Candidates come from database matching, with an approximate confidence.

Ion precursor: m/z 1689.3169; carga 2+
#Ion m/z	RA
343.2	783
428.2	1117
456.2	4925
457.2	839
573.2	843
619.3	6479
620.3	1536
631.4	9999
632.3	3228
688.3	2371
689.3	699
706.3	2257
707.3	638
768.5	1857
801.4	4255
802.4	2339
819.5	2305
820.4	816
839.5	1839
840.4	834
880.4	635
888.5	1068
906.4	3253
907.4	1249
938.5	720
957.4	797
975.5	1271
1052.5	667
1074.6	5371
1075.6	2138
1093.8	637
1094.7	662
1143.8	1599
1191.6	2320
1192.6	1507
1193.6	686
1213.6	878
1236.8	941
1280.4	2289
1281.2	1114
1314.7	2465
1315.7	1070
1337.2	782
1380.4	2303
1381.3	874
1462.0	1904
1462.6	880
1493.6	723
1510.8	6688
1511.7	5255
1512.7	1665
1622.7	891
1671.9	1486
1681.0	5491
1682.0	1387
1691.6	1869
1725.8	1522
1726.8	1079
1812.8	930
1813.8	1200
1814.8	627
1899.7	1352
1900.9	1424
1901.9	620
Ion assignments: [(631.4, "y6"), (768.5, "y7 +H"), (839.5, "y8 +A"), (938.5, "y9 +V"), (1052.5, "y10 +N"), (1213.6, "y11 +C(+58.01)"), (1314.7, "y12 +T"), (1510.8, "y14 +PV"), (1725.8, "y16 +SQ"), (1812.8, "y17 +S"), (1143.8, "y22^2"), (1236.8, "y24^2 +SV"), (1280.4, "y25^2 +S"), (1380.4, "y27^2 +SL"), (1462.0, "y28^2 +Y"), (343.2, "b4"), (456.2, "b5 +L"), (619.3, "b6 +Y"), (706.3, "b7 +S"), (819.5, "b8 +L"), (906.4, "b9 +S"), (1191.6, "b12 +SVV"), (1493.6, "y14-17"), (688.3, "b7-18"), (801.4, "b8-18"), (888.5, "b9-18"), (975.5, "b10-18"), (1074.6, "b11-18"), (428.2, "a5"), (457.2, "b5 isotope"), (620.3, "b6 isotope"), (632.3, "y6 isotope"), (707.3, "b7 isotope"), (820.4, "b8 isotope"), (840.4, "y8 isotope"), (907.4, "b9 isotope"), (1192.6, "b12 isotope"), (1315.7, "y12 isotope"), (1511.7, "y14 isotope"), (1726.8, "y16 isotope"), (1813.8, "y17 isotope")]
Possible sequences:
#1 (-17.03)-QSSGLYSLSSVVSVTSSSQPVTC(+58.01)NVAHPATNTK | confident, 99%
Modifications: cyclisation to pyroglutamate on the N-terminus and carboxymethylation on C23
Formula: C142H229N39O54S
Explained intensity: 76%
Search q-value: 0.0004
Precursor neutral mass: 3376.619 Da
Residues the ladder does not order: Q1-G4, S10-V11, S13-S16, S18-Q19, P20-V21, P28-K33

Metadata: Sample species: Mus musculus. Sample conditions: material: brain; treatment: pull-down with anti-KIF1A antibody. Protease used: trypsin. The instrument was Orbitrap Fusion Lumos, and the fragmentation method was HCD. Fragments were measured at unit resolution, so match them within 0.5 m/z.